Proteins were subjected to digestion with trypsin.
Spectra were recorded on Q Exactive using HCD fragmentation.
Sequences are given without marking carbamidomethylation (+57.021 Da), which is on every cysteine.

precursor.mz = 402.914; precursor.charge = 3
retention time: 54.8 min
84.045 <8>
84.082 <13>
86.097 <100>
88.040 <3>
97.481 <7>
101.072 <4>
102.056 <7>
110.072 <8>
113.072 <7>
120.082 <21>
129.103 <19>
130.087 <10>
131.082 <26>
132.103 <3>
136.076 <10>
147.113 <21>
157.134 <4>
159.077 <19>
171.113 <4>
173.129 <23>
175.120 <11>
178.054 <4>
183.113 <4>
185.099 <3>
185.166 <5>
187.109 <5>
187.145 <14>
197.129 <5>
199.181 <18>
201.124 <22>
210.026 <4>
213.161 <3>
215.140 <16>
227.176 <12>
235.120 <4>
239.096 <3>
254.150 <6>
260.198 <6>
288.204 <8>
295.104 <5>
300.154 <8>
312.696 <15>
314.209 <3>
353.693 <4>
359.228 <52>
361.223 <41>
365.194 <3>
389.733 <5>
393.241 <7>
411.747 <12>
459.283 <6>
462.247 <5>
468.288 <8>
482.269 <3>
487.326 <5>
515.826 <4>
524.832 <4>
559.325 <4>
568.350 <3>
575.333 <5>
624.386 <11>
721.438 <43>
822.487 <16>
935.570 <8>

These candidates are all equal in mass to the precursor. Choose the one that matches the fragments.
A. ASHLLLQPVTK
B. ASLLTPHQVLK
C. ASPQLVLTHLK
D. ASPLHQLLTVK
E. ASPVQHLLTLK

ASLLTPHQVLK, choice B.

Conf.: 0.99
What each peak is: 84.045 immonium Q-NH3, 84.082 immonium K-NH3, 86.097 immonium L/I, 101.072 immonium Q, 110.072 immonium H, 129.103 y1-H2O, 130.087 y1-NH3, 131.082 a2, 147.113 y1, 159.077 b2, 173.129 int(SL-CO), 183.113 int(SL-H2O), 185.166 int(VL-CO), 187.145 int(LT-CO), 197.129 int(LT-H2O), 199.181 int(LL-CO), 201.124 int(SL), 213.161 int(VL), 215.140 int(LT), 227.176 int(LL), 235.120 int(PH), 254.150 b3-H2O, 260.198 y2, 312.696 y5²⁺, 314.209 int(SLL), 361.223 y6²⁺, 365.194 int(HQV), 411.747 y7²⁺, 459.283 y8-H2O²⁺, 462.247 int(PHQV), 468.288 y8²⁺, 487.326 y4, 515.826 y9-H2O²⁺, 524.832 y9²⁺, 568.350 y10²⁺, 575.333 int(PHQVL), 624.386 y5, 721.438 y6, 822.487 y7, 935.570 y8